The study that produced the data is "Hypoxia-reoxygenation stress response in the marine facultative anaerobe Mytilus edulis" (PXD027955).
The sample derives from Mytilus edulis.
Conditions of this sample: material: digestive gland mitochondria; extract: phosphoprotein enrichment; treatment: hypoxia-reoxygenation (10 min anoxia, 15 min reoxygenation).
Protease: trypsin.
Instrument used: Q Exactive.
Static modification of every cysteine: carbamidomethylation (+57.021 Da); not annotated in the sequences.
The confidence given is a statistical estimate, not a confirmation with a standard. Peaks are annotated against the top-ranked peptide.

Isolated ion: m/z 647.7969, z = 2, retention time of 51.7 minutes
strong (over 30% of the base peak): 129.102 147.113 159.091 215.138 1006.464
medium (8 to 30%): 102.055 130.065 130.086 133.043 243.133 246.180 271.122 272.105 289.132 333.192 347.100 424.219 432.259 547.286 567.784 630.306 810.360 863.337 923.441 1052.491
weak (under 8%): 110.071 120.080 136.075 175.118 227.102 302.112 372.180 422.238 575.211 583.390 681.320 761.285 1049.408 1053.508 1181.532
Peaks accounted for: 102.055 (immonium E); 129.102 (y_1-H2O); 130.086 (y_1-NH3); 133.043 (a_1); 147.113 (y_1); 159.091 (immonium W); 215.138 (int EI-CO); 243.133 (int EI); 246.180 (y_2); 271.122 (b_2-H2O); 272.105 (b_2-NH3); 289.132 (b_2); 302.112 (int DW); 347.100 (int GCE); 432.259 (y_3); 547.286 (y_4); 567.784 (y_9(2+)); 863.337 (b_7); 1006.464 (y_8); 1049.408 (b_8)
Best match: CKGCEIDWVK
Reliability: 0.99
Alternatives: none found
Elemental formula: C55H87N15O17S2 | Calculated mass: 1293.5846 Da | Precursor error: -4.1 ppm | Intensity explained: 75% | Species: Mytilus edulis | Neutral mass: 1293.579 Da | Order not fixed by the main ion series: G3-I6